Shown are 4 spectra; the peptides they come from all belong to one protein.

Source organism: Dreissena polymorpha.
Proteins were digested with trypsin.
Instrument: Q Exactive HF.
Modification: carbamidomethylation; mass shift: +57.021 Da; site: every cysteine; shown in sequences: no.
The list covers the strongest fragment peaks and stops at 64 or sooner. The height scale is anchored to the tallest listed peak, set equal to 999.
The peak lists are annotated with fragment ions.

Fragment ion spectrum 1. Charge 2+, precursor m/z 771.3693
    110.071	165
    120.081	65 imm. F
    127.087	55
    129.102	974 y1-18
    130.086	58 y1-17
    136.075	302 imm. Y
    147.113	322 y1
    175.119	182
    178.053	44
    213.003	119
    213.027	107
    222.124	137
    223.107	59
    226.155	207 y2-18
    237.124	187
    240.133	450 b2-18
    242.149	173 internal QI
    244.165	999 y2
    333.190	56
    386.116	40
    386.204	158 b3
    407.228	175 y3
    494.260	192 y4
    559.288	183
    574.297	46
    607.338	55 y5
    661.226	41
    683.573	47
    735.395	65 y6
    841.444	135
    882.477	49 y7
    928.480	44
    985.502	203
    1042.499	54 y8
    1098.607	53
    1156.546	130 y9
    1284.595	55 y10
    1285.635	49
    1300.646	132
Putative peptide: EKQNCFQISYPK
Posterior probability: 0.90
Not ruled out: none found

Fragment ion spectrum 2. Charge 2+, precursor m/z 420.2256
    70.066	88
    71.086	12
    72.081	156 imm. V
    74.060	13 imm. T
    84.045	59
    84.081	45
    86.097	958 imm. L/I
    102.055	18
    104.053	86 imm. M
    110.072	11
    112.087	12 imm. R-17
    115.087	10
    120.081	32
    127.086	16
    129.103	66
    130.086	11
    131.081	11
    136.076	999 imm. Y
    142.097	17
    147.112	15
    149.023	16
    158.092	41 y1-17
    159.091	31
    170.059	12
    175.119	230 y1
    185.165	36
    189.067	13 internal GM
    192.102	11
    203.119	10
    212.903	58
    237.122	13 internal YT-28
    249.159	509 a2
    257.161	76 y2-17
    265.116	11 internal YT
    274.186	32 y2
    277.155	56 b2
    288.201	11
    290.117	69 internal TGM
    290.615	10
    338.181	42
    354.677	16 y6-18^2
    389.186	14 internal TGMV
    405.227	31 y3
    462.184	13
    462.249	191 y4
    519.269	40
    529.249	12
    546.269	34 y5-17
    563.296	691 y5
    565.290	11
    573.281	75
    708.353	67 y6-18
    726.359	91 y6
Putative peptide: LYTGMVR
Posterior probability: 0.99
Not ruled out: none found

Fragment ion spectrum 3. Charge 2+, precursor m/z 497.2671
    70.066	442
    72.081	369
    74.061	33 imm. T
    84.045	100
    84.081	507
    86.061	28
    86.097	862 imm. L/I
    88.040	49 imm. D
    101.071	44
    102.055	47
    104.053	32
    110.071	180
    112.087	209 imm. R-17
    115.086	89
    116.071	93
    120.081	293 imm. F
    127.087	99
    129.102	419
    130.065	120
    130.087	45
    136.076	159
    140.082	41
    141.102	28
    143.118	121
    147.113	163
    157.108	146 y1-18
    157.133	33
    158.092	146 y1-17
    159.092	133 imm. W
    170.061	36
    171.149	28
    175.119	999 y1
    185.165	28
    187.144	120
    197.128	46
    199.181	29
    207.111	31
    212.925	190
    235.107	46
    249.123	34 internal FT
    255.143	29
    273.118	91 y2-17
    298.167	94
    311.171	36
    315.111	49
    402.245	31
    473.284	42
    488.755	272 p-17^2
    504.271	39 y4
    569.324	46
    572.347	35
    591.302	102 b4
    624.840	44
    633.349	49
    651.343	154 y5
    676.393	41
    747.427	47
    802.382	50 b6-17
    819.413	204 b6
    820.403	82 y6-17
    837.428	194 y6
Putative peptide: RWFTLDR
Posterior probability: 0.98
Not ruled out: none found

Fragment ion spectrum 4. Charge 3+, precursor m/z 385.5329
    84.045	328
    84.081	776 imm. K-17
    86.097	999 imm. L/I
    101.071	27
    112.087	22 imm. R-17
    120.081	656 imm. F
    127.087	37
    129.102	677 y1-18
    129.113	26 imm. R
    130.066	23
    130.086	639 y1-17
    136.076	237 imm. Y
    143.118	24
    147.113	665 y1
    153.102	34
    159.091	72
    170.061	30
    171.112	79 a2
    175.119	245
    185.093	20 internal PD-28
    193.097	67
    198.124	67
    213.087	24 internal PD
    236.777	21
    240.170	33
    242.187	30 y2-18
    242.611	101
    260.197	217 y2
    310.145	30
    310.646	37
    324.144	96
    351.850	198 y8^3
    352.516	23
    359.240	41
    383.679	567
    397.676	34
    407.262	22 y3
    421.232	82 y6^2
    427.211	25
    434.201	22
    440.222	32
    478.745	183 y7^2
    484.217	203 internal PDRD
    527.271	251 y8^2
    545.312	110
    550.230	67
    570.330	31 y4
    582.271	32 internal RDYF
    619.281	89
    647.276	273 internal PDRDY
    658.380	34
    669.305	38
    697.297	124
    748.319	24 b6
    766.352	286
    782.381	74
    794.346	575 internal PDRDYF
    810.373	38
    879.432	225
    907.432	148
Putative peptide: TPDRDYFLK
Posterior probability: 0.99
Not ruled out: none found

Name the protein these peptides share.
Uncharacterized protein (DPMN_026635, A0A9D4LRI0).

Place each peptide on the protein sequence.
EKQNCFQISYPK (190-201), RWFTLDR (272-278), TPDRDYFLK (325-333), LYTGMVR (362-368).

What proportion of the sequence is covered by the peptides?
They cover 35 of 371 residues (9%).